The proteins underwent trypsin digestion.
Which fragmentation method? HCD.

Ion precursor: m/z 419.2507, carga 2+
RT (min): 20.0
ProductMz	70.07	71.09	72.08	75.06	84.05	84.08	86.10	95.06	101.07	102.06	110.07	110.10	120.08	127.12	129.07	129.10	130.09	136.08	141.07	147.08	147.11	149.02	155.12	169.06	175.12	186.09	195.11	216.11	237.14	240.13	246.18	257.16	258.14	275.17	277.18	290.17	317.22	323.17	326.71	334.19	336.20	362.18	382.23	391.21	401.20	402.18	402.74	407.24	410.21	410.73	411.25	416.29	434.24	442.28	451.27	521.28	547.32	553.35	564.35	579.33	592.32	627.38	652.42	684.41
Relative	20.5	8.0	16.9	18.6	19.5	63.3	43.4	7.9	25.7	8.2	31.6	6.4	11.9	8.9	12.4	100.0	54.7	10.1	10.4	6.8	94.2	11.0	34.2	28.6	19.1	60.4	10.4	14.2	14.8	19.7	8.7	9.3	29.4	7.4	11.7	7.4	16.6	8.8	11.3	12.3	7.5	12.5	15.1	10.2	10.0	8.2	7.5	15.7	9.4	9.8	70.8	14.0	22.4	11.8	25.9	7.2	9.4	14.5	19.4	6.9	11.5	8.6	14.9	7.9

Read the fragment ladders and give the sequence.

The uncharged mass of the precursor at m/z 419.2507 (2+) is 836.487 Da.

The y series is read from the C-terminus and starts from water plus a proton (19.018):
y1 147.11: +128.09 = K
y2 246.18: +99.07 = V
y3 317.22: +71.04 = A
y4 416.29: +99.07 = V
y5 553.35: +137.06 = H
y6 652.42: +99.07 = V
Whole peptide (MH+) minus the last y ion: 185.07 = possibly A + N, or G + Q

In the b series, reading runs from the N-terminus and begins at a proton (1.007):
b2 186.09: +185.08 = possibly A + N, or G + Q
b 521.28: +335.19 = a gap of unknown composition
b 592.32: +71.04 = A
Interval from the last b ion to the full peptide (MH+ less H2O): 227.16 = possibly K + V

Reading, N- to C-terminus: {185.08}VHVAVK (unresolved stretches are given as masses).

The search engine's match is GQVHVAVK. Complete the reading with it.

185.08 Da is GQ, whose residues add up to 185.080.
Peptide mass: 836.487 Da (calculated).

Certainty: 0.99
Explained peaks: 72.08 (immonium V) | 84.05 (immonium Q-NH3) | 84.08 (immonium K-NH3) | 101.07 (immonium Q) | 110.07 (immonium H) | 129.10 (y(1)-H2O) | 130.09 (y(1)-NH3) | 147.11 (y(1)) | 169.06 (b(2)-NH3) | 186.09 (b(2)) | 246.18 (y(2)) | 257.16 (a(3)) | 277.18 (y(5)(2+)) | 317.22 (y(3)) | 326.71 (y(6)(2+)) | 336.20 (internal VHV) | 382.23 (y(7)-NH3(2+)) | 407.24 (internal VHVA) | 410.73 (p-NH3(2+)) | 416.29 (y(4)) | 521.28 (b(5)) | 553.35 (y(5)) | 592.32 (b(6)) | 652.42 (y(6))